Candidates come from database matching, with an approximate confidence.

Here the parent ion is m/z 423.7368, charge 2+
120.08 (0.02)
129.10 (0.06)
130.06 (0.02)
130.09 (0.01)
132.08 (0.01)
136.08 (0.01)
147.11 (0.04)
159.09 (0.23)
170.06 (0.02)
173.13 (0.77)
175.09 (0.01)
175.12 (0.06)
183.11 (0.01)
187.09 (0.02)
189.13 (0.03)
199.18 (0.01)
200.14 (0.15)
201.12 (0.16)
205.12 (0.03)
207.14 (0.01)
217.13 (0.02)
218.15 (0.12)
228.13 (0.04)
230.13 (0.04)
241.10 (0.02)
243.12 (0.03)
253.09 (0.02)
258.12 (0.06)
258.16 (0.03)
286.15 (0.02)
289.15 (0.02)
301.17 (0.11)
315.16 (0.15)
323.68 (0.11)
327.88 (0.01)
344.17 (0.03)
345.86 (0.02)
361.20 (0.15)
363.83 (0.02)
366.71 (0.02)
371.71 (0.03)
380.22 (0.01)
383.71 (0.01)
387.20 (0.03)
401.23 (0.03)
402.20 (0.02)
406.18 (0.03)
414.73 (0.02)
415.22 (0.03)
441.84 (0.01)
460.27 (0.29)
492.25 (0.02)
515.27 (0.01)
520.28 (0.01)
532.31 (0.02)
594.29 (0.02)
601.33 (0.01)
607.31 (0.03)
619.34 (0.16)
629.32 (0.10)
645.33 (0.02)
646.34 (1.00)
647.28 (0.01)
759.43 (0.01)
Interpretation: SLWVWR
Confidence: probable
Also possible: nothing close
Modified residues: none; Mass error: +5.0 ppm; Matched intensity: 70%; Residues whose order the peaks leave open: none
Matched peaks:
- 159.09: W immonium
- 173.13: a2
- 175.12: y1
- 183.11: b2-H2O
- 201.12: b2
- 258.16: internal WV-CO
- 286.15: internal WV
- 315.16: y4-NH3 2+
- 323.68: y4 2+
- 344.17: y2-NH3
- 361.20: y2
- 371.71: y5-NH3 2+
- 380.22: y5 2+
- 387.20: b3
- 414.73: precursor-H2O 2+
- 415.22: precursor-NH3 2+
- 460.27: y3
- 629.32: y4-NH3
- 646.34: y4
- 759.43: y5

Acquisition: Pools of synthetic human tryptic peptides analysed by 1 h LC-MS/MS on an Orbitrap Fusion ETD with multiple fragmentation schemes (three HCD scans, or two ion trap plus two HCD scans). The sample: run type: standard. Fragmentation was carried out by HCD. The sample consists of synthetic peptides.